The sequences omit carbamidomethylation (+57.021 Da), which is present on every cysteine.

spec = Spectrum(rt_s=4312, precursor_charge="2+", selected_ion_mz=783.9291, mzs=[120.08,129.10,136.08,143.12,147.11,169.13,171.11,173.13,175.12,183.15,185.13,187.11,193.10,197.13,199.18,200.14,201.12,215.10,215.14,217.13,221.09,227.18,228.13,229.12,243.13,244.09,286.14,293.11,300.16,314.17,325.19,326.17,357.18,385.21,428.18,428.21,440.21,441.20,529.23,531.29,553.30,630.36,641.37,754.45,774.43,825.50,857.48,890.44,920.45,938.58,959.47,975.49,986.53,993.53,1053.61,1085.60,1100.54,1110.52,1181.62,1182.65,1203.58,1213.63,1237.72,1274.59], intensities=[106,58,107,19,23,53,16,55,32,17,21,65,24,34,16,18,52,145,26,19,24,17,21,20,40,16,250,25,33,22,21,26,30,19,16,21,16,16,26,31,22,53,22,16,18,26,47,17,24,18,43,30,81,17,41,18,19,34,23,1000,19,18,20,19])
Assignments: y1 +R 175.12; y5 531.29; y6 +V 630.36; y8 +NI 857.48; y9 +E 986.53; y10 +V 1085.60; y11 +P 1182.65; b2 +DV 215.10; b3 +A 286.14; b4 +V 385.21; a2 187.11; VA-CO internal 143.12; VP-CO internal 169.13; VA internal 171.11; VP internal 197.13; NI-CO internal 200.14; VE-CO internal 201.12; EL-CO internal 215.14; NI internal 228.13; VE internal 229.12; EL internal 243.13; EN internal 244.09; GEL internal 300.16; PVE internal 326.17; ENI internal 357.18; PVEN internal 440.21; PVENI internal 553.30
Peptide call: DVAVPVENIVGELGR
Estimated probability: 99%
Other contenders: n/a
Calculated mass: 1565.8413 Da
Mass error: +1.5 ppm
Backbone bonds with an ion: 9 of 14
Neutral mass: 1565.844 Da
Residues the ladder does not order: D1-V2, N8-I9, G11-G14

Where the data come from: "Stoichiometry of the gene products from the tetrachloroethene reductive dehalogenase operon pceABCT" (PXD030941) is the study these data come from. Protease used: trypsin. Tandem mass spectra were obtained on Orbitrap Exploris 480.